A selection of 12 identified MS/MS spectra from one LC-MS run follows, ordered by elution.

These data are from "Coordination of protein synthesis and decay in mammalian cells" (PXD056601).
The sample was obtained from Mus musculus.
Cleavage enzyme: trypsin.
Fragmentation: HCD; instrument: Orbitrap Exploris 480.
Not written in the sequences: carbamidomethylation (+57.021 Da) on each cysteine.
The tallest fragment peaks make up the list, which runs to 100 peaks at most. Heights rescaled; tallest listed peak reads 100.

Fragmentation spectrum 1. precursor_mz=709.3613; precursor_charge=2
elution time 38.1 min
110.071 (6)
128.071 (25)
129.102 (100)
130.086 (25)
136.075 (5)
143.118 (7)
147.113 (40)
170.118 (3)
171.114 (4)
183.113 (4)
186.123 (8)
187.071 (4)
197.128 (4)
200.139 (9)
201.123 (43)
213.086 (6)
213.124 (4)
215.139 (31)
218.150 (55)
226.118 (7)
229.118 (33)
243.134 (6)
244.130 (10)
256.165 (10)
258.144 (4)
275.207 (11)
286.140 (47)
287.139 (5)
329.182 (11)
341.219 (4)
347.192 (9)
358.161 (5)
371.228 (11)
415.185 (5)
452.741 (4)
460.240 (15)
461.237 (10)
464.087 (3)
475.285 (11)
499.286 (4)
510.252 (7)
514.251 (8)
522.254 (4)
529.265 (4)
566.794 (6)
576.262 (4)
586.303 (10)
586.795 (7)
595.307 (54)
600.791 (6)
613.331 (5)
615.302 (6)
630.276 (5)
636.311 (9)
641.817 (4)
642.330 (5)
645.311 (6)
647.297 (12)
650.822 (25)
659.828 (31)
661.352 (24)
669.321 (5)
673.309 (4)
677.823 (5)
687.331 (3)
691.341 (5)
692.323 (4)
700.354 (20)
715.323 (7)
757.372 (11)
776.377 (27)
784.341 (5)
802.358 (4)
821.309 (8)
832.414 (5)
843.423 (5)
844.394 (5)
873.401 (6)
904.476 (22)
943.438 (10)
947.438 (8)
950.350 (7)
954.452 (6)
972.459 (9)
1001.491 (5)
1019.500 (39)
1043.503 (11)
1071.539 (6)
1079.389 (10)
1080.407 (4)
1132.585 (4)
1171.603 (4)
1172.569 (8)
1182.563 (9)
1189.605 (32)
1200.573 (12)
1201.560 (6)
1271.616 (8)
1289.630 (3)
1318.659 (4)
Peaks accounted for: y1 at 147.11; y2 at 218.15; y3 at 347.19; y4 at 475.29; y6 at 661.35; y7 at 776.38; y8 at 904.48; y8^2 at 452.74; y9 at 1019.50; y9^2 at 510.25; y10 at 1132.59; y10^2 at 566.79; y11 at 1189.61; y11^2 at 595.31; y12 at 1318.66; y12^2 at 659.83; b2 at 229.12; b3 at 286.14; b5 at 514.25; b7 at 757.37; b9 at 943.44; b10 at 1071.54; b11 at 1200.57; b11^2 at 600.79; b12 at 1271.62; b12^2 at 636.31; y1-H2O at 129.10; y1-NH3 at 130.09; y2-H2O at 200.14; y3-H2O at 329.18; y9-H2O at 1001.49; y11-H2O at 1171.60; y11-NH3 at 1172.57; y11-H2O^2 at 586.30; y11-NH3^2 at 586.80; y12-H2O^2 at 650.82; b11-H2O at 1182.56; a2 at 201.12; a3 at 258.14; p-H2O^2 at 700.35; GL-CO internal at 143.12; GL internal at 171.11; EG internal at 187.07; DK internal at 244.13; EGLD internal at 415.19
Interpretation: VEGLDKDGEKEAK (confident, 99%)
Probable co-eluting peptide: KGTGDCSDEEVDGKADGADAK, charge 3, m/z 708.97; its peaks: b2 at 186.12; y5 at 461.24; y6 at 576.26; y7 at 647.30; b8 at 821.31; y9 at 832.41; y10 at 947.44; b9 at 950.35; b10 at 1079.39

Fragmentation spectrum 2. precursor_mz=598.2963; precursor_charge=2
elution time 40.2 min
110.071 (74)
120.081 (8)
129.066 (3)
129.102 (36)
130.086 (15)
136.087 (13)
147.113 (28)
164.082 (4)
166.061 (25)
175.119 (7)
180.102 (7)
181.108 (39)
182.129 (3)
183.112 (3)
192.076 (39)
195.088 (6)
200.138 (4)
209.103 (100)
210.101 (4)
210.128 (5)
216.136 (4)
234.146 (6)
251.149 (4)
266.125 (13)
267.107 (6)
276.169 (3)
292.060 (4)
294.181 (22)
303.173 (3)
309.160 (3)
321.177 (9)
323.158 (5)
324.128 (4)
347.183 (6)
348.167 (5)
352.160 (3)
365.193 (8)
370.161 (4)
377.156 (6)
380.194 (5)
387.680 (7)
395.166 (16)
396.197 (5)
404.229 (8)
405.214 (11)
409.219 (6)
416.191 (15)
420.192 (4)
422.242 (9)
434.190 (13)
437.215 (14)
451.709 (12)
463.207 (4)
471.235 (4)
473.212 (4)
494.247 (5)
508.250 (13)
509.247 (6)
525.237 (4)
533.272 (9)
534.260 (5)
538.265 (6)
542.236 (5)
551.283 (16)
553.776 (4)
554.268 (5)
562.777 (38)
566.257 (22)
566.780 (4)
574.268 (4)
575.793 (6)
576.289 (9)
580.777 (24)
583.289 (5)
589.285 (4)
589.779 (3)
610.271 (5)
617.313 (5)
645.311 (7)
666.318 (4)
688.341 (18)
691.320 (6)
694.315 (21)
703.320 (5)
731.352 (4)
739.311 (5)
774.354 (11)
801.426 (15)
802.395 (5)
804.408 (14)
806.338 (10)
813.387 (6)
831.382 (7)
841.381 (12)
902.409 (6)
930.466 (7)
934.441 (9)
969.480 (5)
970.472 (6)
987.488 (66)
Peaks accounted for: y1 at 147.11; y2 at 294.18; y3 at 422.24; y4 at 551.28; y5 at 688.34; y6 at 801.43; y7 at 930.47; y8 at 987.49; y8^2 at 494.25; y9^2 at 562.78; b2 at 209.10; b3 at 266.13; b4 at 395.17; b5 at 508.25; b6 at 645.31; b6^2 at 323.16; b7 at 774.35; b7^2 at 387.68; b8 at 902.41; b8^2 at 451.71; y1-H2O at 129.10; y1-NH3 at 130.09; y2-H2O at 276.17; y3-H2O at 404.23; y3-NH3 at 405.21; y4-H2O at 533.27; y4-NH3 at 534.26; y8-H2O at 969.48; y9-H2O^2 at 553.78; y9-NH3^2 at 554.27; b4-H2O at 377.16; a2 at 181.11; a6 at 617.31; p-H2O^2 at 589.29; p-NH3^2 at 589.78; HG internal at 195.09; LH internal at 251.15; HE internal at 267.11; HGE internal at 324.13; ELH internal at 380.19; HGEL internal at 437.22; HEQF internal at 542.24; H immonium at 110.07; F immonium at 120.08
Interpretation: AHGELHEQFK (confident, 99%)

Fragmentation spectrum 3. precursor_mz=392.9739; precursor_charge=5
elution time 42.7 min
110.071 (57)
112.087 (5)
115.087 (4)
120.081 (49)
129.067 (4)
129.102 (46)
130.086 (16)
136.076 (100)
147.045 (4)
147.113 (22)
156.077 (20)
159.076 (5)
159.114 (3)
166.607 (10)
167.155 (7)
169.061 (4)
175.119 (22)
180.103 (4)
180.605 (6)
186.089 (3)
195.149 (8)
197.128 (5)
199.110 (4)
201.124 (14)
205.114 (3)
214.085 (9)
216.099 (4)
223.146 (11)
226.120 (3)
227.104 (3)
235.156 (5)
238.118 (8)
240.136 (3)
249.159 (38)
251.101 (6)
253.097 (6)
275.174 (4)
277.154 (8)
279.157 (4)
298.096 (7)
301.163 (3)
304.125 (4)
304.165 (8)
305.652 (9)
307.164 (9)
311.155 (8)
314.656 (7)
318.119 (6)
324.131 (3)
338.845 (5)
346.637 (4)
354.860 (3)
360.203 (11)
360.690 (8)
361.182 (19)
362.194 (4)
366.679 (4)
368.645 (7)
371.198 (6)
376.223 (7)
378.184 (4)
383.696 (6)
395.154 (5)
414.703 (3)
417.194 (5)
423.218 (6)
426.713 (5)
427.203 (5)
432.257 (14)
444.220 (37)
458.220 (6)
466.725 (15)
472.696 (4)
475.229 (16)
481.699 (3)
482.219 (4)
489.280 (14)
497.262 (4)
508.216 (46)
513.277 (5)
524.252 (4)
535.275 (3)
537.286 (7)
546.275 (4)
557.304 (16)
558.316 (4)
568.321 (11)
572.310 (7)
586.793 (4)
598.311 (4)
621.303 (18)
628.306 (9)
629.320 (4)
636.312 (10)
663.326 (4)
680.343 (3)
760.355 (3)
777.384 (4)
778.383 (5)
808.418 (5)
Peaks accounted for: y1 at 147.11; y3 at 275.17; y4 at 376.22; y5 at 513.28; y6 at 628.31; y6^2 at 314.66; y7^2 at 371.20; b2 at 298.10; b5^2 at 318.12; b6^2 at 368.65; b8^2 at 481.70; y1-H2O at 129.10; y1-NH3 at 130.09; y2-NH3 at 201.12; y4-NH3^2 at 180.10; y6-H2O^2 at 305.65; y7-H2O^2 at 362.19; y8-H2O^2 at 426.71; y8-NH3^2 at 427.20; H immonium at 110.07
Interpretation: CHAEHTPEEEIDHTGAK (confident, 99%)

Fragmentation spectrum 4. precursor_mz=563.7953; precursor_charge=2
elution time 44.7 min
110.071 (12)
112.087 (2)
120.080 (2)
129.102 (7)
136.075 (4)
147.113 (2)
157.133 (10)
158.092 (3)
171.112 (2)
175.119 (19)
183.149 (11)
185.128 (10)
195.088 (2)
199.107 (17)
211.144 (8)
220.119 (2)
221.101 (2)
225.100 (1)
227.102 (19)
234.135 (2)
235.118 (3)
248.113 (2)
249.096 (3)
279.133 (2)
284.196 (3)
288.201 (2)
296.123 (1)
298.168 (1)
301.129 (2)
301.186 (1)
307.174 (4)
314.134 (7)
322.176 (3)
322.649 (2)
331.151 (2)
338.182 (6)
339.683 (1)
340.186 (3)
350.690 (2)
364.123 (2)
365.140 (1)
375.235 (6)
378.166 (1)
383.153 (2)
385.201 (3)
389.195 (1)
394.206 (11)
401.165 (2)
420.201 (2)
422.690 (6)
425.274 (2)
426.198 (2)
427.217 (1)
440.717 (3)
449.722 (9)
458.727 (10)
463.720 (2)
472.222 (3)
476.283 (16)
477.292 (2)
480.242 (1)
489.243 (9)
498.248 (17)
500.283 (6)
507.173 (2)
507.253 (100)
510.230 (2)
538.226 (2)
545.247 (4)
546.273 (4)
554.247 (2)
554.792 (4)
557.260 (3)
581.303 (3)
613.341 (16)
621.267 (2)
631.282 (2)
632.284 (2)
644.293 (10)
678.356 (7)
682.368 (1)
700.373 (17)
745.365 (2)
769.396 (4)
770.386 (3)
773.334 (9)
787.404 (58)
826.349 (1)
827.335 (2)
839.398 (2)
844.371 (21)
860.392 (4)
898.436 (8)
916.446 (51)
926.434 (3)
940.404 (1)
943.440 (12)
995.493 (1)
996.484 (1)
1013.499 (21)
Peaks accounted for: y1 at 175.12; y2 at 288.20; y3 at 375.24; y4 at 476.28; y5 at 613.34; y5^2 at 307.17; y6 at 700.37; y6^2 at 350.69; y7 at 787.40; y7^2 at 394.21; y8 at 916.45; y8^2 at 458.73; y9 at 1013.50; y9^2 at 507.25; b2 at 211.14; b3 at 340.19; b4 at 427.22; b8^2 at 420.20; y1-NH3 at 158.09; y5-H2O^2 at 298.17; y6-H2O at 682.37; y7-H2O at 769.40; y7-NH3 at 770.39; y7-H2O^2 at 385.20; y8-H2O at 898.44; y8-H2O^2 at 449.72; y9-H2O at 995.49; y9-H2O^2 at 498.25; b3-H2O at 322.18; a2 at 183.15; p-H2O^2 at 554.79; PE-CO internal at 199.11; SH internal at 225.10; PE internal at 227.10; PES-H2O internal at 296.12; PES internal at 314.13; PESS internal at 401.17; PESSH internal at 538.23; H immonium at 110.07; R-NH3 immonium at 112.09
Interpretation: LPESSHTSLR (confident, 99%)

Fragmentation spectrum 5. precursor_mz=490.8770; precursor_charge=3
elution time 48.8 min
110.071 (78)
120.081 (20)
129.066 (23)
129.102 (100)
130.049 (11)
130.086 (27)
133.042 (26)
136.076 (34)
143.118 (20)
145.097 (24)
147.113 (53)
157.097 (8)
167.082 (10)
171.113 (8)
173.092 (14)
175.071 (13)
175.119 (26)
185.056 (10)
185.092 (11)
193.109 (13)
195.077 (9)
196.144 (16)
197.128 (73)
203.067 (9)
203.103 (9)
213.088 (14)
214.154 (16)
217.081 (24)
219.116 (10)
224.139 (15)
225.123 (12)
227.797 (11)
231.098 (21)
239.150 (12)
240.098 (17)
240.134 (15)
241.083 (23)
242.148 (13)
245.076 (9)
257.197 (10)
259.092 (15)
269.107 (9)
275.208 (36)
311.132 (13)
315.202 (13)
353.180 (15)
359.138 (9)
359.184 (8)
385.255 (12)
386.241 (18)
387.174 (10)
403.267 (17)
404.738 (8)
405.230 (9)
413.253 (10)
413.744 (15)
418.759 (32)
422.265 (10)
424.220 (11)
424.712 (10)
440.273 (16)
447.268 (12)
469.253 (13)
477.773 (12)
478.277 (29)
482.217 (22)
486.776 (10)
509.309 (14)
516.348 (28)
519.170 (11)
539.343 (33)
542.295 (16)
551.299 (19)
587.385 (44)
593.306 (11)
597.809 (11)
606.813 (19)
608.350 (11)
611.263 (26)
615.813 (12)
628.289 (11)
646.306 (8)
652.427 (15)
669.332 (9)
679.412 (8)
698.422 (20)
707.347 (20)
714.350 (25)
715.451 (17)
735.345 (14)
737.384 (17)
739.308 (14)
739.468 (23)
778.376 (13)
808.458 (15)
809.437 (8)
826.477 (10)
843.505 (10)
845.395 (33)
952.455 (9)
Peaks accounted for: y1 at 147.11; y2 at 275.21; y4 at 509.31; y5 at 669.33; y8 at 952.46; b3 at 359.14; b4 at 519.17; y1-H2O at 129.10; y1-NH3 at 130.09; y2-H2O at 257.20; a1 at 133.04; F immonium at 120.08
Interpretation: CPTCPDACSFKK (fairly confident, 90%)
Probable co-eluting peptide: QLEEEQQALQKK, charge 3, m/z 491.26; its peaks: b2 at 242.15; y3 at 403.27; y4 at 516.35; y5 at 587.39; y6 at 715.45; y7 at 843.51

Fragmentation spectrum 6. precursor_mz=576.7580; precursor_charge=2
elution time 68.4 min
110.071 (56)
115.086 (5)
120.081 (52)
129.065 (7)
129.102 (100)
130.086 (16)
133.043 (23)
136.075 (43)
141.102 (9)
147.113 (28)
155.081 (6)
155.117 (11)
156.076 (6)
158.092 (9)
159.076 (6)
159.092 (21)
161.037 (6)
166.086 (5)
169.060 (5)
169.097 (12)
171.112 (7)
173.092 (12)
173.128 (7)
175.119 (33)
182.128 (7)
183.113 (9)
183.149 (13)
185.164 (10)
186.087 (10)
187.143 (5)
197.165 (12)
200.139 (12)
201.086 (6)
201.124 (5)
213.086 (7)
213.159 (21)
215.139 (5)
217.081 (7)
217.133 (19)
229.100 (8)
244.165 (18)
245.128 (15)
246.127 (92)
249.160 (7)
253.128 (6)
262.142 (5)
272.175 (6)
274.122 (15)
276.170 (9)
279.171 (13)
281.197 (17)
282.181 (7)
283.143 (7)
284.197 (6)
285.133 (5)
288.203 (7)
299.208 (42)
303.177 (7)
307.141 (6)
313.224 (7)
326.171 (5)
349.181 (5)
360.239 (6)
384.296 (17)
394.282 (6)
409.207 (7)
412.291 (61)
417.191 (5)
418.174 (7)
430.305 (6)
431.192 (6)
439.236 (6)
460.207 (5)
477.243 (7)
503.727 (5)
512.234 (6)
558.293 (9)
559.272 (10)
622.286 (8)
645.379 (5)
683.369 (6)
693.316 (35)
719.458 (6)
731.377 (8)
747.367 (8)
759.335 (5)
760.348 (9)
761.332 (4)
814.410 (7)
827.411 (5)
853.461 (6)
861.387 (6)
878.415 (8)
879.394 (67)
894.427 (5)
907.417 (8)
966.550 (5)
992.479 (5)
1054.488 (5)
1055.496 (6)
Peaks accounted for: y1 at 175.12; y3 at 349.18; y4 at 477.24; y6 at 693.32; y7 at 879.39; y8 at 992.48; b2 at 274.12; y1-NH3 at 158.09; y7-H2O at 861.39; y7-H2O^2 at 431.19; a1 at 133.04; a2 at 246.13; W immonium at 159.09
Interpretation: CLWDTQSSR (confident, 99%)

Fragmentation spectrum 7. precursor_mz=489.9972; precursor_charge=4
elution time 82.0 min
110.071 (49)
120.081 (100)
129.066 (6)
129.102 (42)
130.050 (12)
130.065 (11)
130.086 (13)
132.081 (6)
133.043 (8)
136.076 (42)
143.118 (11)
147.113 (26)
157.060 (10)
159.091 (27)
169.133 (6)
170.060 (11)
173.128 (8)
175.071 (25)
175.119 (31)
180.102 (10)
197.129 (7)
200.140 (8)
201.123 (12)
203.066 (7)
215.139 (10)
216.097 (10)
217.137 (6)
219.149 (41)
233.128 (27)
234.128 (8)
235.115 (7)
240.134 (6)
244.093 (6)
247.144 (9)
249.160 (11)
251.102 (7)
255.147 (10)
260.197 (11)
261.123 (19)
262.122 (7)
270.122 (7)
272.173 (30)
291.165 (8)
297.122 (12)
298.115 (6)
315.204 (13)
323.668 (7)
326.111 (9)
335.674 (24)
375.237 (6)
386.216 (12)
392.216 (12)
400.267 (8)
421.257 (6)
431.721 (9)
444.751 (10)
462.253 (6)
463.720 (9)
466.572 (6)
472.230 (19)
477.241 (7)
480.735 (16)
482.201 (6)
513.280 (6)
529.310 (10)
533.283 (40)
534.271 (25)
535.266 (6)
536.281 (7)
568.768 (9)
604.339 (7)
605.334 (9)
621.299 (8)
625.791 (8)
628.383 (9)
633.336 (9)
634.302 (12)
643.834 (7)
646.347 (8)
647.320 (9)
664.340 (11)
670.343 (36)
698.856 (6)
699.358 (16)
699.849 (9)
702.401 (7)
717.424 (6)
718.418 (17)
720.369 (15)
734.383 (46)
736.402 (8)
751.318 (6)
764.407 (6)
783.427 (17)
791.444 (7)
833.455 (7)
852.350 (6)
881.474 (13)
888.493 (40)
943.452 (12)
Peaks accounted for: y1 at 175.12; y2 at 272.17; y3 at 400.27; y4 at 529.31; y5 at 628.38; y6 at 791.44; y7 at 888.49; y7^2 at 444.75; y8^2 at 513.28; y10^2 at 643.83; y12^2 at 764.41; b2 at 244.09; y2-NH3 at 255.15; y11-H2O^2 at 698.86; y11-NH3^2 at 699.36; a2 at 216.10; H immonium at 110.07; F immonium at 120.08; Y immonium at 136.08; W immonium at 159.09
Interpretation: NEWIQFNHPYVEKPR (confident, 99%)
Probable co-eluting peptide: FVTVGWGSK, charge 2, m/z 490.76; its peaks: y1 at 147.11; b2 at 247.14; y3 at 291.17; y5 at 534.27; y6 at 633.34; y7 at 734.38; y8 at 833.46

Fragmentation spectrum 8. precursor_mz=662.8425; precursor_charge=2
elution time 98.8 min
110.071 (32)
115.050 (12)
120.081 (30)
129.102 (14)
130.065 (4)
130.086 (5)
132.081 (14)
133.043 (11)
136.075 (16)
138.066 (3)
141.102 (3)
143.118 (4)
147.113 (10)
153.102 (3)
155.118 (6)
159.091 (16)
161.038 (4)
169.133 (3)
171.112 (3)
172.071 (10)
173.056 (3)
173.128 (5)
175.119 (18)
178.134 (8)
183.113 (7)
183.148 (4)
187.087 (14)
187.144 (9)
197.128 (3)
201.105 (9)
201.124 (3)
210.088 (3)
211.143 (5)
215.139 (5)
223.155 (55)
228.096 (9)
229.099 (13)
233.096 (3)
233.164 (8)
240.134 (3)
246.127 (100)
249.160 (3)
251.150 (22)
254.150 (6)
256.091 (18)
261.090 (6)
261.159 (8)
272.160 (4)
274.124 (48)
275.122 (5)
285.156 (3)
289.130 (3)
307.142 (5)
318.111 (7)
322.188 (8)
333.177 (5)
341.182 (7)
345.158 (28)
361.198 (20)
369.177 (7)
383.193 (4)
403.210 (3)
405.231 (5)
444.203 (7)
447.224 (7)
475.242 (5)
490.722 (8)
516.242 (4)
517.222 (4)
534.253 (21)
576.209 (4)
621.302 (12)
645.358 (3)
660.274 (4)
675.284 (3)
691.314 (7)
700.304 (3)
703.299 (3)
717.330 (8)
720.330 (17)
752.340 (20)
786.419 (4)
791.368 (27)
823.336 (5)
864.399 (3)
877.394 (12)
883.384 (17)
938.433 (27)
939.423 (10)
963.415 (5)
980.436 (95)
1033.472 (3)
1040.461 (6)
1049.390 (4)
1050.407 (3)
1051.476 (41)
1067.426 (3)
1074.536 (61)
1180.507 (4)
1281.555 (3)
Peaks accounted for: y1 at 175.12; y2 at 361.20; y6 at 717.33; y7 at 864.40; y9 at 1074.54; b2 at 251.15; y6-NH3 at 700.30; a2 at 223.16; H immonium at 110.07; F immonium at 120.08; W immonium at 159.09
Interpretation: HIPLFPGSDWR (confident, 98%)
Probable co-eluting peptide: CLAPMMSEVMR, charge 2, m/z 662.80; its peaks: b2 at 274.12; b3 at 345.16; y5 at 621.30; y6 at 752.34; y7 at 883.38; y8 at 980.44; y9 at 1051.48

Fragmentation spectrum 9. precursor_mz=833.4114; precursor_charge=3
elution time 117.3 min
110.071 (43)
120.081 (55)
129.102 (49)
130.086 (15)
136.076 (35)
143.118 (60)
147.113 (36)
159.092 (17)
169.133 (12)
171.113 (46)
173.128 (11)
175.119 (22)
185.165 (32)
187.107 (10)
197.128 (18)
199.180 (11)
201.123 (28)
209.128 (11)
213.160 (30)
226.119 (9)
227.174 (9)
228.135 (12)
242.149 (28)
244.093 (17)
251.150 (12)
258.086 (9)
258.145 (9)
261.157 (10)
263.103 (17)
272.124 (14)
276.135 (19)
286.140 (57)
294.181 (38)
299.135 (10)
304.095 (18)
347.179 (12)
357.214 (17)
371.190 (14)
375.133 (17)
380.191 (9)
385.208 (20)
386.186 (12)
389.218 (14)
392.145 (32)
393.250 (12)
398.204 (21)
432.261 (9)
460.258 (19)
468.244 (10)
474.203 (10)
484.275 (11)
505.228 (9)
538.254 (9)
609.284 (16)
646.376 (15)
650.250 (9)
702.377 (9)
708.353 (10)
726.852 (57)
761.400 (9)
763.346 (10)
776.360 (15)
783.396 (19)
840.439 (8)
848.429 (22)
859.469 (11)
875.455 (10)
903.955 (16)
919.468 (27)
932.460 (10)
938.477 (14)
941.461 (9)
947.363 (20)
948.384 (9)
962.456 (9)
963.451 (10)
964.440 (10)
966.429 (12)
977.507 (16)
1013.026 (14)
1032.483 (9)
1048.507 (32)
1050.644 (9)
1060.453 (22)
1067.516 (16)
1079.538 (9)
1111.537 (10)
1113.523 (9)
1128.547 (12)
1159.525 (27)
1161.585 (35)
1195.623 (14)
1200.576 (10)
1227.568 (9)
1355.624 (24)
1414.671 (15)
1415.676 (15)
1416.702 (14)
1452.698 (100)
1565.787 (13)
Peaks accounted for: y1 at 147.11; y2 at 294.18; y3 at 393.25; y3^2 at 197.13; y8 at 938.48; y9 at 1067.52; y10 at 1195.62; y12 at 1452.70; y12^2 at 726.85; y13 at 1565.79; y13^2 at 783.40; y15^2 at 875.46; y17^2 at 977.51; y18^2 at 1013.03; b2 at 171.11; b3 at 286.14; b5 at 474.20; y1-H2O at 129.10; y1-NH3 at 130.09; a2 at 143.12; a3 at 258.15; GAL internal at 242.15; ADG internal at 244.09; AFG internal at 276.14; DGM internal at 304.10; ADGM internal at 375.13; PCK internal at 386.19; FGAL internal at 389.22; F immonium at 120.08
Interpretation: VADGMAFGALLPCKECSGQLVFK (confident, 99%)

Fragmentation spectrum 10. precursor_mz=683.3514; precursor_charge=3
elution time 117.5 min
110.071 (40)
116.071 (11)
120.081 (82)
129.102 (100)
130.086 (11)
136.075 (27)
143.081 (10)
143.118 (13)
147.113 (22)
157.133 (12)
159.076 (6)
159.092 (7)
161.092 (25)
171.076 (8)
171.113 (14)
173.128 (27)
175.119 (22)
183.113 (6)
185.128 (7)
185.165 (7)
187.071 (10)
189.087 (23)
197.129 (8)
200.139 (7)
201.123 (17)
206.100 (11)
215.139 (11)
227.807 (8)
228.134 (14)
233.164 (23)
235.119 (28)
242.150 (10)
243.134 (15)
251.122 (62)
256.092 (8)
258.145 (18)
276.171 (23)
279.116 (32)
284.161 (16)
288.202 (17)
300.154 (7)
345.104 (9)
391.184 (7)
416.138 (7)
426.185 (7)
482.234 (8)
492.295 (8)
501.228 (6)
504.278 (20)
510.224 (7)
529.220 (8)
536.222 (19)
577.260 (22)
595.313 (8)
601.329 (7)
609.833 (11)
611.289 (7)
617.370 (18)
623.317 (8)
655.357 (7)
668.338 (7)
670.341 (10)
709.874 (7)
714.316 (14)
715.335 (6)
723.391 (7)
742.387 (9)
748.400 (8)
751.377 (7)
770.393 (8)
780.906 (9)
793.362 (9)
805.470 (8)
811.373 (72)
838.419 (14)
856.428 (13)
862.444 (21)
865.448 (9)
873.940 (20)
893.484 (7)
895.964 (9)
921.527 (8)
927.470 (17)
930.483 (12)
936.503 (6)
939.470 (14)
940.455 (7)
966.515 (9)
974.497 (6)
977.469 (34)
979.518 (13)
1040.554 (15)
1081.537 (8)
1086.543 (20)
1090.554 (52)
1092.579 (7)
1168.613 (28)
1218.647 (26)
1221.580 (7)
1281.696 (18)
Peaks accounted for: y1 at 175.12; y2 at 288.20; y4 at 504.28; y6 at 748.40; y7 at 862.44; y8 at 977.47; y9 at 1090.55; y10 at 1218.65; y10^2 at 609.83; y12^2 at 723.39; y13^2 at 780.91; y14^2 at 838.42; y15^2 at 873.94; y16^2 at 930.48; b2 at 189.09; b2-H2O at 171.08; b3-H2O at 284.16; a2 at 161.09; LAD internal at 300.15; DDN internal at 345.10; ADDN internal at 416.14
Interpretation: TSLADDNLKLDNMLSELR (confident, 99%)

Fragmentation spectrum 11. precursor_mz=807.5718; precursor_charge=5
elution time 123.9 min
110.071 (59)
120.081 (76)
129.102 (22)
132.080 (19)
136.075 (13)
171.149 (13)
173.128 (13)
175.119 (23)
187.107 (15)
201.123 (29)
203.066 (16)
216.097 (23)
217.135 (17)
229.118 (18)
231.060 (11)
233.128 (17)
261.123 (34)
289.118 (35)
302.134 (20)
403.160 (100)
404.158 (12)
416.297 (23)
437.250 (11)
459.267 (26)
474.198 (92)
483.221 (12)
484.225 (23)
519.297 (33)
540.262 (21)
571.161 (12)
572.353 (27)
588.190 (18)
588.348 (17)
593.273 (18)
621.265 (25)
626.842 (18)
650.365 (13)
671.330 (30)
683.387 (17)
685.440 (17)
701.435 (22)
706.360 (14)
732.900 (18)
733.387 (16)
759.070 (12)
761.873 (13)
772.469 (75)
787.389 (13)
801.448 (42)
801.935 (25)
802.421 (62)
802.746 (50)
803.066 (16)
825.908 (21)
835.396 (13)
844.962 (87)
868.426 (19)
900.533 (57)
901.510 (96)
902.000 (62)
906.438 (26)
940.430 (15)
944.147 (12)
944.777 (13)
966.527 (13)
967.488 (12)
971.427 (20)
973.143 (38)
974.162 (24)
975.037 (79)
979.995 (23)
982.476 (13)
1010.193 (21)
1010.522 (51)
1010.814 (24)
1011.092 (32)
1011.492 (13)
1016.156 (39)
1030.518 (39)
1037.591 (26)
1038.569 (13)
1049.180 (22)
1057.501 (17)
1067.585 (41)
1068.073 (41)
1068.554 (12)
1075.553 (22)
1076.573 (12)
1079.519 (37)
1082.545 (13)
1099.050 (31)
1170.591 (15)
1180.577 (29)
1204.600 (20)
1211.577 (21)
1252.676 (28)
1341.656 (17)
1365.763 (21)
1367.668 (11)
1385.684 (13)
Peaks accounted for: y1 at 175.12; y3 at 416.30; y5 at 588.35; y6 at 701.44; y9 at 1075.55; y10 at 1204.60; y11 at 1341.66; y11^2 at 671.33; y17^2 at 980.00; y18^2 at 1030.52; y19^2 at 1099.05; y20^2 at 1180.58; y20^3 at 787.39; y23^3 at 906.44; y25^3 at 973.14; y26^3 at 1016.16; y27^3 at 1049.18; b2 at 231.06; b5 at 588.19; b5-NH3 at 571.16; a2 at 203.07; SDV internal at 302.13; H immonium at 110.07; F immonium at 120.08; Y immonium at 136.08
Interpretation: DDNNESDVVESLDEIYHTGTFAQIHEMQDLGDKLR (confident, 99%)

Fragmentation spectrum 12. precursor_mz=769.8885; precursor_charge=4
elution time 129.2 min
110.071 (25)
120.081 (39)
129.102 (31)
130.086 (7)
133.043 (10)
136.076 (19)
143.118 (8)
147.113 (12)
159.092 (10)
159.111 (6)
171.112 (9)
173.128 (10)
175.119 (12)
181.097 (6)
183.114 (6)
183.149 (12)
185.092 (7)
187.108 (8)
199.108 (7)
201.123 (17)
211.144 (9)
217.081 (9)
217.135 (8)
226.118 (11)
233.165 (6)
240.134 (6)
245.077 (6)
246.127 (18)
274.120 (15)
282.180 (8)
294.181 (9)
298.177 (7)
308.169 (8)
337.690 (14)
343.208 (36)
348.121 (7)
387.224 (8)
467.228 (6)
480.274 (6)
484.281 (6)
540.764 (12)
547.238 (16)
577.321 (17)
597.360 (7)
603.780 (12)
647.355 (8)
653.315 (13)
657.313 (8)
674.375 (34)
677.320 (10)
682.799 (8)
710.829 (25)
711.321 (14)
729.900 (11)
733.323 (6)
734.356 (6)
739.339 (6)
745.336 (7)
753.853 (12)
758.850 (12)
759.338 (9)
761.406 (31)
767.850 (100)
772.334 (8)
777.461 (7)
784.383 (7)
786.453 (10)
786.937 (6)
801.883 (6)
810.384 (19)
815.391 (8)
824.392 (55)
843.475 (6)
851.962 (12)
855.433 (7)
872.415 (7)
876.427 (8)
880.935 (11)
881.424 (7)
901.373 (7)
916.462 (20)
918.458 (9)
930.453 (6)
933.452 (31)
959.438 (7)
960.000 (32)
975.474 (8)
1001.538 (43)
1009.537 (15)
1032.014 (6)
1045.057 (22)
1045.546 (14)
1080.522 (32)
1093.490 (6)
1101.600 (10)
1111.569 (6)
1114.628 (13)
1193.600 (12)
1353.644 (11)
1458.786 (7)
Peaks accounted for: y1 at 175.12; y3 at 343.21; y4 at 480.27; y5 at 577.32; y6 at 674.38; y6^2 at 337.69; y7 at 761.41; y8 at 876.43; y9 at 933.45; y9^2 at 467.23; y10 at 1080.52; y10^2 at 540.76; y11 at 1193.60; y12 at 1353.64; y12^2 at 677.32; b2 at 201.12; b4 at 387.22; b5 at 484.28; b6 at 597.36; b2-H2O at 183.11; b3-H2O at 282.18; a2 at 173.13; SPL internal at 298.18; PTLTED internal at 657.31; H immonium at 110.07; F immonium at 120.08; C(cam) immonium at 133.04
Interpretation: LSVSPLPTLTEDDELLCLFGDSPPHPAR (confident, 99%)
Probable co-eluting peptide: IGHTGMETEHIVDNILAVSEMLSEKLPEKWQSVK, charge 5, m/z 770.60; its peaks: y1 at 147.11; b2 at 171.11; b3 at 308.17; y5 at 647.36; y8 at 1001.54; y9 at 1114.63; y12 at 1458.79